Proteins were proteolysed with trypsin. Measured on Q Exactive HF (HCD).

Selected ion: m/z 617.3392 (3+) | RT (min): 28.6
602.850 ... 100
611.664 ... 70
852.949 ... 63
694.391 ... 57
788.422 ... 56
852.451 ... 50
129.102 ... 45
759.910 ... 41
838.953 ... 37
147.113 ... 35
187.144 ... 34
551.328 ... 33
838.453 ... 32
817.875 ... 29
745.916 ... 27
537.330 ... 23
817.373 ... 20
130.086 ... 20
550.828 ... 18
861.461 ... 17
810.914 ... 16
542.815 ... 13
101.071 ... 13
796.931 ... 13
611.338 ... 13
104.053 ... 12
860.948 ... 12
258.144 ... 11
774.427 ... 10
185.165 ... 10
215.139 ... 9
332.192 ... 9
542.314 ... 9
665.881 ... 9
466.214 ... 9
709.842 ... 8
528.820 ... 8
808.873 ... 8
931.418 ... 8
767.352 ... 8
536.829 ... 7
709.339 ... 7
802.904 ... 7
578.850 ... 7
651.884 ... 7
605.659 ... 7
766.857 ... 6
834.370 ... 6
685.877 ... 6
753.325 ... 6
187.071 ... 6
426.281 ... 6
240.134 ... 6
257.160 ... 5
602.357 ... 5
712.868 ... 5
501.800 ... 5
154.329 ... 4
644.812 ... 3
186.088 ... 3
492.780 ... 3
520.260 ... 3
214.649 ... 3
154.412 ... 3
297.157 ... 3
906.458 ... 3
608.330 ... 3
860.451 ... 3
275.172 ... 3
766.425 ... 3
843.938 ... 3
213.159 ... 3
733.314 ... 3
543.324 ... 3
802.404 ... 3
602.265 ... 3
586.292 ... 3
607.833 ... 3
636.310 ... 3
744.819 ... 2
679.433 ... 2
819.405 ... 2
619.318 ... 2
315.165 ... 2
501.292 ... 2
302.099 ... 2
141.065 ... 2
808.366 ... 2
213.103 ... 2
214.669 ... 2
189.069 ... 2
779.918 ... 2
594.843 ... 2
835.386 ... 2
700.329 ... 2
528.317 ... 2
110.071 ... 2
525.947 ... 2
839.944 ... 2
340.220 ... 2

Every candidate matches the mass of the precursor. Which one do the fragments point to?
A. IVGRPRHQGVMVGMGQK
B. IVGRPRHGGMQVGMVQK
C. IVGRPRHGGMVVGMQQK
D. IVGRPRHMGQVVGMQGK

Answer: A
b and y ions that find a matching peak: 19 for A, 10 for B, 10 for C and 14 for D.

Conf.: near certain
Peaks accounted for: 611.664 parent-NH3+++, 852.949 b16++ isotope, 694.391 b13++, 788.422 b15++, 852.451 b16++, 129.102 y1-H2O, 759.910 b14++, 147.113 y1, 130.086 y1-NH3, 550.828 b10++, 810.914 y15-NH3++, 101.071 Q immonium, 611.338 parent-H2O+++, 104.053 M immonium, 258.144 y2-NH3, 185.165 a2, 332.192 y3, 542.314 b10-NH3++, 665.881 b12++, 685.877 b13-NH3++, 426.281 b4, 257.160 y2-H2O, 712.868 y13++, 186.088 int QG, 492.780 b9-NH3++, 520.260 y5, 906.458 y9, 608.330 b11-NH3++ isotope, 860.451 y16-NH3++, 275.172 y2, 843.938 b16-NH3++, 213.159 b2, 586.292 y11++, 607.833 b11-NH3++, 679.433 b6, 619.318 y6, 315.165 y3-NH3, 501.292 b9++, 189.069 int GM, 779.918 b15-NH3++, 110.071 H immonium, 340.220 b6++